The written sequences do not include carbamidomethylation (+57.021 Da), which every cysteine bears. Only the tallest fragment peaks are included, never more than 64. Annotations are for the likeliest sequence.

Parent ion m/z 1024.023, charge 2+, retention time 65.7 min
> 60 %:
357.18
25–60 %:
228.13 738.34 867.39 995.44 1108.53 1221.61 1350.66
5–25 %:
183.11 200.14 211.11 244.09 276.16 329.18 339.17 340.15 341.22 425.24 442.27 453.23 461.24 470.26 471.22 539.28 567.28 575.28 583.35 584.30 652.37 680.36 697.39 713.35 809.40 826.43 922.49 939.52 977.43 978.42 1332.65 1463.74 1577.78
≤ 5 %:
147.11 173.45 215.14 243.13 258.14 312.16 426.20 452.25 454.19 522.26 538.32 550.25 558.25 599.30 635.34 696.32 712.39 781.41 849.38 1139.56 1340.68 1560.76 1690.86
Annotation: 147.11 = y1 | 276.16 = y2 | 461.24 = y4 | 575.28 = y5 | 738.34 = y6 | 867.39 = y7 | 995.44 = y8 | 1108.53 = y9 | 1221.61 = y10 | 1350.66 = y11 | 1463.74 = y12 | 1577.78 = y13 | 1690.86 = y14 | 228.13 = b2 | 357.18 = b3 | 470.26 = b4 | 584.30 = b5 | 697.39 = b6 | 826.43 = b7 | 939.52 = b8 | 258.14 = y2-H2O | 558.25 = y5-NH3 | 849.38 = y7-H2O | 977.43 = y8-H2O | 978.42 = y8-NH3 | 1332.65 = y11-H2O | 1560.76 = y13-NH3 | 211.11 = b2-NH3 | 339.17 = b3-H2O | 340.15 = b3-NH3 | 452.25 = b4-H2O | 453.23 = b4-NH3 | 567.28 = b5-NH3 | 680.36 = b6-NH3 | 809.40 = b7-NH3 | 922.49 = b8-NH3 | 200.14 = a2 | 329.18 = a3 | 442.27 = a4 | 215.14 = int. EI-CO | 243.13 = int. EI | 244.09 = int. NE | 341.22 = int. INL | 471.22 = int. NEIN
Likeliest peptide: LNEINLELIQEYNGQEK [0.99]
Modified residues: none
Molecular formula: C89H143N23O32
Calculated monoisotopic mass: 2046.0269 Da
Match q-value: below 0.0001
Organism: Sulfurospirillum multivorans
Precursor neutral mass: 2046.031 Da
Stretches of unproven order: L1-N2, G14-Q15

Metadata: Species in the dataset: Sulfurospirillum multivorans and Sulfurospirillum cavolei NBRC 109482. Sample details: material: cells; extract: crude extract, short SDS gel cleanup. The digest was prepared with trypsin. Instrument = Orbitrap Fusion; fragmentation = HCD.